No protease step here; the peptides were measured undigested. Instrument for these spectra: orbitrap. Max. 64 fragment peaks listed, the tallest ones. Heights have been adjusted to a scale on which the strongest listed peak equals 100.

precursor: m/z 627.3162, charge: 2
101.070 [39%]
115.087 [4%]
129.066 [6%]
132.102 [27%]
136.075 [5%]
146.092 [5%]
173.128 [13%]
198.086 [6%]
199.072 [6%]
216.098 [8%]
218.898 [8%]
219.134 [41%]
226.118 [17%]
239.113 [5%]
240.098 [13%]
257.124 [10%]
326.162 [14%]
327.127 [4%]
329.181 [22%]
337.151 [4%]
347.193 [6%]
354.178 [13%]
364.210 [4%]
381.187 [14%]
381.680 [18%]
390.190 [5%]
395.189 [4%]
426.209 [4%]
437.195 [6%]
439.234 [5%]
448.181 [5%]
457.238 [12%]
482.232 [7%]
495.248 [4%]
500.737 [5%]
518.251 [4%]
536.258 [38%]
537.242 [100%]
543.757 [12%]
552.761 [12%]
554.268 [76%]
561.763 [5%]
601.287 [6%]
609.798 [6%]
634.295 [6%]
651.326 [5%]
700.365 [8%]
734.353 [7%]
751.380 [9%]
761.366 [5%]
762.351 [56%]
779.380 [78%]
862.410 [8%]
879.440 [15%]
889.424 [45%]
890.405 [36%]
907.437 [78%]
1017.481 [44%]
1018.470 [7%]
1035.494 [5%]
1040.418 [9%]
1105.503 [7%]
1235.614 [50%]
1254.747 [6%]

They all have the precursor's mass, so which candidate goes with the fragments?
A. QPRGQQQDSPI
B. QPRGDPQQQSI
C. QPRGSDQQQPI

Candidate B, QPRGDPQQQSI. Tally of matched b and y ions: 4 for A, 15 for B and 4 for C.

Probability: 99%
Marked peaks:
y1	132.102
y2	219.134
y3	347.193
y6	700.365
b2	226.118
b4	439.234
b5	554.268
b6	651.326
b6++	326.162
b7	779.380
b7++	390.190
b8	907.437
b9	1035.494
b9++	518.251
b10++	561.763
y3-H2O	329.181
y4-H2O	457.238
b3-H2O	364.210
b5-H2O	536.258
b5-NH3	537.242
b6-NH3	634.295
b7-H2O	761.366
b7-NH3	762.351
b7-H2O++	381.187
b7-NH3++	381.680
b8-H2O	889.424
b8-NH3	890.405
b9-H2O	1017.481
b9-NH3	1018.470
b10-NH3	1105.503
b10-H2O++	552.761
a1	101.070
a7	751.380
a8	879.440
QS-H2O internal	198.086
QS internal	216.098
QQ internal	257.124
PQQ internal	354.178
PRGD internal	426.209
PQQQ internal	482.232